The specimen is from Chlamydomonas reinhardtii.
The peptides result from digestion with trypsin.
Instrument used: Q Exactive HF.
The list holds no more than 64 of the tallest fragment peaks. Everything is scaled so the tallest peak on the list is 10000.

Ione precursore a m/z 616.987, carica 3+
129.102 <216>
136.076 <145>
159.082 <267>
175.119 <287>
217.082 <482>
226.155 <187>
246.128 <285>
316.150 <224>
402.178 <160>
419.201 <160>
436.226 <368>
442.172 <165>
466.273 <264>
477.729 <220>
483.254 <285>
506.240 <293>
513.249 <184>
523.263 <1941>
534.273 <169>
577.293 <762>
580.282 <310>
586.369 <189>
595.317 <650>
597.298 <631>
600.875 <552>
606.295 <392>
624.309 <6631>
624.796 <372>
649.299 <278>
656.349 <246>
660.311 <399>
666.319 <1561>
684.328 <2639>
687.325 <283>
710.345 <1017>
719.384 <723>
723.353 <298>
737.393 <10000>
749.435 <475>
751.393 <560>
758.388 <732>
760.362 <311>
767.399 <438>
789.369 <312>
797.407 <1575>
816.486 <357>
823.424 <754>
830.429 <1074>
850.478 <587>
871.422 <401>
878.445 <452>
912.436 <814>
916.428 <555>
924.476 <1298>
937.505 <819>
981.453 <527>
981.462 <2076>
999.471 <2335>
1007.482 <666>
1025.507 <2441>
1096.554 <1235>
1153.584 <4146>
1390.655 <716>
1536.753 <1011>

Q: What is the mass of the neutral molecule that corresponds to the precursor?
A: Multiplying (m/z − 1.00728) by 3 gives a neutral mass of 1847.939 Da.

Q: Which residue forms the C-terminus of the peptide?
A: Arginine, i.e. R.

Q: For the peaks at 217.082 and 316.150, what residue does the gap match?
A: They sit 99.068 apart, and that matches valine (V) (residue mass 99.068).

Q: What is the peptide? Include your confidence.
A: TDVPKGEANSIITSFNR (prob. 99%)

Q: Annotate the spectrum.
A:
y1	175.119
y3	436.226
y4	523.263
y5	624.309
y6	737.393
y7	850.478
y8	937.505
y14²⁺	767.399
b2	217.082
b3	316.150
b9	912.436
b10	999.471
y3-NH3	419.201
y4-NH3	506.240
y5-H2O	606.295
y6-H2O	719.384
y14-H2O²⁺	758.388
b7-NH3	710.345
b10-H2O	981.462
int(PK)	226.155
int(PKGEA)	483.254
int(PKGEAN)	597.298

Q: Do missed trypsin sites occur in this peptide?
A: 1 (after K5).

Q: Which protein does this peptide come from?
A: Aconitate hydratase, mitochondrial (CHLRE_01g042750v5, A0A2K3E7I5), residues 499 to 515.